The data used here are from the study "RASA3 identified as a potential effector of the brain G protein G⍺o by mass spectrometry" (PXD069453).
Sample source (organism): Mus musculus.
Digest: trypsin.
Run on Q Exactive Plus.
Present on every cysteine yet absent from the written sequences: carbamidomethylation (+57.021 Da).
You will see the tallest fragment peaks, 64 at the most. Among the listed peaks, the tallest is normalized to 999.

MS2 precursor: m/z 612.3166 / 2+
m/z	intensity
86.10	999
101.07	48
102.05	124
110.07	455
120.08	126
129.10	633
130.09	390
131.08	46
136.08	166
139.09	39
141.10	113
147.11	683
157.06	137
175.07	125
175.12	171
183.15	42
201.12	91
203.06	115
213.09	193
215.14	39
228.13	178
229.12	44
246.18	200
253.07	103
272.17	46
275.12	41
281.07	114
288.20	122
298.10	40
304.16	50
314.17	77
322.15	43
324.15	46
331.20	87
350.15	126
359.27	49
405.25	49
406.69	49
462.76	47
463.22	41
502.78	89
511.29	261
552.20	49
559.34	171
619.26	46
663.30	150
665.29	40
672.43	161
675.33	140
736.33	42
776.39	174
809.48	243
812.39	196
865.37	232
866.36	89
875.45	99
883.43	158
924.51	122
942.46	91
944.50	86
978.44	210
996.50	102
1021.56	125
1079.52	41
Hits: {"SDPDHLAELVK": "high, 99%"}
Elemental formula: C53H86N14O19
Theoretical neutral mass: 1222.6194 Da
Backbone bonds with an ion: 9 of 10
Taxon: Mus musculus
Precursor neutral mass: 1222.619 Da
Order taken from the database: S1-D2
Interpreted peaks:
| m/z | ion |
|---|---|
| 86.10 | imm L/I |
| 102.05 | imm E |
| 110.07 | imm H |
| 129.10 | y1-H2O |
| 130.09 | y1-NH3 |
| 147.11 | y1 |
| 175.07 | a2 |
| 203.06 | b2 |
| 213.09 | int(DP) |
| 246.18 | y2 |
| 314.17 | int(LAE) |
| 324.15 | b6-H2O(2+) |
| 350.15 | int(PDH) |
| 359.27 | y3 |
| 405.25 | y7(2+) |
| 462.76 | y8(2+) |
| 502.78 | y9-NH3(2+) |
| 511.29 | y9(2+) |
| 552.20 | b5 |
| 559.34 | y5 |
| 665.29 | b6 |
| 672.43 | y6 |
| 736.33 | b7 |
| 809.48 | y7 |
| 865.37 | b8 |
| 924.51 | y8 |
| 978.44 | b9 |
| 1021.56 | y9 |